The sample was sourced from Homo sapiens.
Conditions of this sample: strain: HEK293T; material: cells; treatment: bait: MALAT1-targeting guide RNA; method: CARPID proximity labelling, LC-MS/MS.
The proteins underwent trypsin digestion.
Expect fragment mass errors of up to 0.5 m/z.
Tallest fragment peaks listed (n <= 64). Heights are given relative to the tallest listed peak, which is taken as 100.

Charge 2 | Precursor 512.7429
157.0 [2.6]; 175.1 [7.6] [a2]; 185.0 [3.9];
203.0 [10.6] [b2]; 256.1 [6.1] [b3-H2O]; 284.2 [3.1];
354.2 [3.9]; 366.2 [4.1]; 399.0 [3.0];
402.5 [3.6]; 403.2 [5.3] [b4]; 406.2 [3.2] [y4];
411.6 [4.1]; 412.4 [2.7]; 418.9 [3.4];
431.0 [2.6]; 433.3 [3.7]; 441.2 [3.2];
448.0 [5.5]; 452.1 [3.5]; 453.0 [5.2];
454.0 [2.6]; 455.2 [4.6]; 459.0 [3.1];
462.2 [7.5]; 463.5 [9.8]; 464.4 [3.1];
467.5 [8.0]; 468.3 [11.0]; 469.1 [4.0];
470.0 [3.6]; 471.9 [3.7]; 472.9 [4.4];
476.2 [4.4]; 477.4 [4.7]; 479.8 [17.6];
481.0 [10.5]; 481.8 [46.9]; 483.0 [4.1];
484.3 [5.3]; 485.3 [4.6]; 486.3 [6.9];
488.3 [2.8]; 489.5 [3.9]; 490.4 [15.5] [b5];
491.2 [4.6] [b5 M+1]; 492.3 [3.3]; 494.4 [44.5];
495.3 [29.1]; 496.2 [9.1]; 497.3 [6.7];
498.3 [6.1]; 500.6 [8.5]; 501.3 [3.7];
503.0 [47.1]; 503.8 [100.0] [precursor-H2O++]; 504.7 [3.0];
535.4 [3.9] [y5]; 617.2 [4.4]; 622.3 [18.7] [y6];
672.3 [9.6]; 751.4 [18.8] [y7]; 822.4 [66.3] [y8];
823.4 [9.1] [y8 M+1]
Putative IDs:
* TTAESQ(deam)TTGK: near certain
Explained intensity: 40%
Bonds covered: 5 of 9
Measured neutral mass: 1023.471 Da